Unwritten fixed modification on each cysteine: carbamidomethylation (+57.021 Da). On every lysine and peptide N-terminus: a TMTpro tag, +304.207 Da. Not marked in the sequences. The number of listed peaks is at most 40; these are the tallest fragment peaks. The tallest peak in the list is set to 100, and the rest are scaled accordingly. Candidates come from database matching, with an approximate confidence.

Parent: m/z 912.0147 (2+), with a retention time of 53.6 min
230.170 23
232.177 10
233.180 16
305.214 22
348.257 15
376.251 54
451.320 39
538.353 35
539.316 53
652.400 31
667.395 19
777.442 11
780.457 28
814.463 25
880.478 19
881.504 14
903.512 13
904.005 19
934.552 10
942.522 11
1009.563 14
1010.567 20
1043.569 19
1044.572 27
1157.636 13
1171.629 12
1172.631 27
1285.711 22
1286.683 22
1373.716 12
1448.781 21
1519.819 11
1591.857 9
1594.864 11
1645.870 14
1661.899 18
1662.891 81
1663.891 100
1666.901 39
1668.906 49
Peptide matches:
1. AYIQTQFESK	99%
PTMs: only the fixed ones | Elemental formula: C71[13C]14H133N15[15N]4O24 | Share of listed intensity explained: 39% | Backbone bonds with an ion: 9 of 9 | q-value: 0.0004 | From protein: Guanine nucleotide-binding protein G(o) subunit alpha (Gnao1, P18872) | Residues: 302-311 | Neutral mass: 1822.015 Da
Assigned peaks: 376.251 -> b1, 539.316 -> b2, 451.320 -> y1, 538.353 -> y2, 652.400 -> b3, 780.457 -> b4, 814.463 -> y4, 305.214 -> tag ion, 667.395 -> y3, 1043.569 -> y6, 348.257 -> a1, 1009.563 -> b6, 881.504 -> b5, 1171.629 -> y7, 942.522 -> y5

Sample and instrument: Sample from Mus musculus. The sample: extract: streptavidin-enriched biotinylated proteins; fraction: fraction 6. Protease used: trypsin. Fragmented by HCD.